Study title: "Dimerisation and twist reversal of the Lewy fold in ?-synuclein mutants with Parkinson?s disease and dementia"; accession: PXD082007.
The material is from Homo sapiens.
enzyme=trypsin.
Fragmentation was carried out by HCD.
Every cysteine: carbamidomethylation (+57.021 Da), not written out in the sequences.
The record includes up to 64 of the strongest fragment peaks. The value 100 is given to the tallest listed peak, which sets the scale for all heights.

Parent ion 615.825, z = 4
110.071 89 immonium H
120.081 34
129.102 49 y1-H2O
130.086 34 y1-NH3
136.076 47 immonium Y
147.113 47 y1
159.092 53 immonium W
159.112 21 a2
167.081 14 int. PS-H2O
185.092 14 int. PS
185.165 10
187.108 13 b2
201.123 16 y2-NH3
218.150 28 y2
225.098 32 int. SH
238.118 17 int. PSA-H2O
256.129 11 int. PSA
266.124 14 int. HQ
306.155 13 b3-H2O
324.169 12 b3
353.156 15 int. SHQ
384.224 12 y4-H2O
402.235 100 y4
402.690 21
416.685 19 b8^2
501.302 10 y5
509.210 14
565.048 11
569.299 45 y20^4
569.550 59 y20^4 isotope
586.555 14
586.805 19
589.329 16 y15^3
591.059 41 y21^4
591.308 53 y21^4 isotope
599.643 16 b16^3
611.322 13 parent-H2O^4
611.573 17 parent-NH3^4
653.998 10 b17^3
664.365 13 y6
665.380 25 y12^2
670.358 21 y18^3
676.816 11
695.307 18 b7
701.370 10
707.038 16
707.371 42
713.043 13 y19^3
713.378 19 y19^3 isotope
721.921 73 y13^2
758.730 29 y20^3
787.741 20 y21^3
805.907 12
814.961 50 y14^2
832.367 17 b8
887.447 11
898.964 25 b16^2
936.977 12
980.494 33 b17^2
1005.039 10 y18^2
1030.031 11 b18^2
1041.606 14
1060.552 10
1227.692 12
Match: VSHQAGDHWLIRGPLEYVPSAK
Confidence: 0.99
Molecular formula: C112H170N32O31
Calculated mass: 2459.2710 Da
Backbone bonds with an ion: 13 of 21
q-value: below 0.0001
Protein match: Major vault protein (MVP, Q14764)
Position in protein: 349-370